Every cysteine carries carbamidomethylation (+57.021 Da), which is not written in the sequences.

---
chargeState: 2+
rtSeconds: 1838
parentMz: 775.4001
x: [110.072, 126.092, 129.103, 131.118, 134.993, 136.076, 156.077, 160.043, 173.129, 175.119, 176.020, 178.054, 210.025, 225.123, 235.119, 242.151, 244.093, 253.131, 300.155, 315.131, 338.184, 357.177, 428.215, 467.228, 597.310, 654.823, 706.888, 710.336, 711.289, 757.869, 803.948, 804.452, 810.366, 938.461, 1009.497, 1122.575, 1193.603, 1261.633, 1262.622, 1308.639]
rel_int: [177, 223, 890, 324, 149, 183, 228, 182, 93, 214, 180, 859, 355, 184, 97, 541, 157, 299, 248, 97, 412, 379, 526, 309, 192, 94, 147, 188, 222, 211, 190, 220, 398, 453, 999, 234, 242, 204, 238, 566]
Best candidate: LQDAIAKVEDEYR (0.99)
Mods: none | Elemental formula: C67H108N18O24 | Calculated mass: 1548.7784 Da | Precursor mass error: +4.7 ppm | Intensity explained: 57% | From protein: Cytospin-A (SPECC1L, Q69YQ0) | Residues: 640-652 | Neutral mass: 1548.786 Da | Residues whose order the peaks leave open: L1-Q2, E9-D10
Assignments:
y8	1009.497
y11	1308.639
b2	242.151
b4	428.215
y7	938.461
y2	338.184
y6	810.366
b3	357.177
y3	467.228
int. DAI	300.155
y10	1193.603
y9	1122.575
y5	711.289
y1	175.119
y10 2+	597.310
y12-NH3 2+	710.336
b2-NH3	225.123
imm(Y)	136.076
int. QD	244.093
int. QDA	315.131
y11 2+	654.823

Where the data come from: The biological source of the sample is Homo sapiens. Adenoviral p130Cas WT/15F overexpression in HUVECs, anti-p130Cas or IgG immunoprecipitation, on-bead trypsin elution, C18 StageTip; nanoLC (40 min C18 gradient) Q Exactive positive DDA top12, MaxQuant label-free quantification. The digest was prepared with trypsin. The spectra were recorded with HCD fragmentation.